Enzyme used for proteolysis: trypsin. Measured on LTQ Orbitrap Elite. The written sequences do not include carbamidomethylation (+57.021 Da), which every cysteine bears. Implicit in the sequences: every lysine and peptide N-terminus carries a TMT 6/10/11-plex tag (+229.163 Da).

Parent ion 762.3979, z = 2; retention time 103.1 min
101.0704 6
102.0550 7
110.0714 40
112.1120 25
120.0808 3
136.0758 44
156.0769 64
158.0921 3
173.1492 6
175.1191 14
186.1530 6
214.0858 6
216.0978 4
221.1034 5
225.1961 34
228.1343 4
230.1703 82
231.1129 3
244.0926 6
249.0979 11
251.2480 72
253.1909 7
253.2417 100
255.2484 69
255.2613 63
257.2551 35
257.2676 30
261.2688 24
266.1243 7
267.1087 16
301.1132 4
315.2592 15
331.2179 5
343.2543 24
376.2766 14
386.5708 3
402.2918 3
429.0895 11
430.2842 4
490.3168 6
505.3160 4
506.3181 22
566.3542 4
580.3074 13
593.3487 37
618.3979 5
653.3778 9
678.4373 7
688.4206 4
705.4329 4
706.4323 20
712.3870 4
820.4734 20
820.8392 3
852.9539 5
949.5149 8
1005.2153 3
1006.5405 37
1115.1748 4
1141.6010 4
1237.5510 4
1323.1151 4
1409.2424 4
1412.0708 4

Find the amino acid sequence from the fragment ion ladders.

The uncharged mass of the precursor at m/z 762.3979 (2+) is 1522.781 Da.

b ladder from the N-terminus, baseline proton = 1.007:
b1 343.2543: +342.2470 = L/I with the terminal +229.16
b2 506.3181: +163.0638 = Y
b3 593.3487: +87.0306 = S
b4 706.4323: +113.0836 = L/I
b5 820.4734: +114.0411 = N
b6 949.5149: +129.0415 = E
b7 1006.5405: +57.0256 = G
The whole peptide (MH+ - H2O) lies 499.24 above the last b ion, matching unidentified residues

Sequence with mass gaps: LYSLNEG<499.24>. Any L could be I.

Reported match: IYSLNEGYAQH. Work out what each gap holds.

The gap of 499.24 is YAQH, calculated 499.218.
The whole peptide comes to 1522.762 Da, against 1522.781 measured.

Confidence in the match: probable, 90%
Explained peaks:
y1	156.0769
b1	343.2543
b2	506.3181
b3	593.3487
b4	706.4323
b5	820.4734
b6	949.5149
b7	1006.5405
y2-H2O	266.1243
y2-NH3	267.1087
b4-H2O	688.4206
a1	315.2592
a4	678.4373
internal NEG	301.1132
Imm-Q	101.0704
Imm-E	102.0550
Imm-H	110.0714
Imm-Y	136.0758
cleaved tag	230.1703